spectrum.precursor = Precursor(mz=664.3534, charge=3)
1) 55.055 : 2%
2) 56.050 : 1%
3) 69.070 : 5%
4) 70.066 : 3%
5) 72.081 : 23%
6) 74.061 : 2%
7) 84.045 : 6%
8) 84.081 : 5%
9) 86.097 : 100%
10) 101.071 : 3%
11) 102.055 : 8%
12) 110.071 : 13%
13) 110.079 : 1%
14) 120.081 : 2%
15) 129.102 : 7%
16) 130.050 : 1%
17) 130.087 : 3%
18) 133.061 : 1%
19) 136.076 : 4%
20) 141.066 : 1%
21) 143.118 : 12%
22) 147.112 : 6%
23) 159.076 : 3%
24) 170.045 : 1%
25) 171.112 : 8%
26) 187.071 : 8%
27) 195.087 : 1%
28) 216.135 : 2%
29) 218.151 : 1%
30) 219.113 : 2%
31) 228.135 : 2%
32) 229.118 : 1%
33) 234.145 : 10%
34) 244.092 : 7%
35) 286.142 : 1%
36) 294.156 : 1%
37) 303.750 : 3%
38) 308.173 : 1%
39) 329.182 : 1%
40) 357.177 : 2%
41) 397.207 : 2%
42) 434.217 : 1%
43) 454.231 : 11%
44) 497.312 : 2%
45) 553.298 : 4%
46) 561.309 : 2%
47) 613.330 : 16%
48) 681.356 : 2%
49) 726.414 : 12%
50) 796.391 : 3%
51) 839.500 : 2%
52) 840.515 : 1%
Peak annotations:
* 72.08 = imm V
* 74.06 = y1++
* 84.05 = imm E-H2O
* 84.08 = imm K-NH3
* 86.10 = imm L/I
* 101.07 = imm Q
* 102.06 = imm E
* 129.10 = y1-H2O
* 130.09 = y1-NH3
* 136.08 = imm Y
* 143.12 = internal IG-CO
* 147.11 = y1
* 159.08 = internal GE-CO
* 171.11 = internal IG
* 187.07 = internal GE
* 216.14 = y2-H2O
* 228.14 = internal QV
* 229.12 = internal VE
* 234.15 = y2
* 244.09 = internal DQ
* 286.14 = internal GLD
* 357.18 = internal LDQ
* 397.21 = y3
* 454.23 = y4
* 553.30 = y5
* 613.33 = b5
* 681.36 = y6
* 726.41 = b6
* 796.39 = y7
* 839.50 = b7
Suggested sequence: LRVEDIIGEGLDQVGYSK, probability 99%
Modifications: none
Chemical formula: C87H143N23O30
Calculated mass: 1990.0371 Da
Share of listed intensity explained: 85%
Backbone bonds with an ion: 10 of 17
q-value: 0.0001
Order not shown by the fragments: L1-D5, G8-L11

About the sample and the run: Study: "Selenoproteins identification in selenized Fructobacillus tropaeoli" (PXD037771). In terms of species, the sample is from Fructobacillus tropaeoli. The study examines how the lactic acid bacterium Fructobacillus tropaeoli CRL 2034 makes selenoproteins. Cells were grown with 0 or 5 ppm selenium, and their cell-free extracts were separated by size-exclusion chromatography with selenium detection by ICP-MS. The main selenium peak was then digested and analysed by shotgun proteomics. Recorded for this sample: strain: CRL 2034; material: cell-free extract; medium: MRSf; time: 24 h growth; extract: size-exclusion chromatography selenium peak fraction, trypsin digest. Digested with trypsin. Instrument = Q Exactive HF; fragmentation = HCD.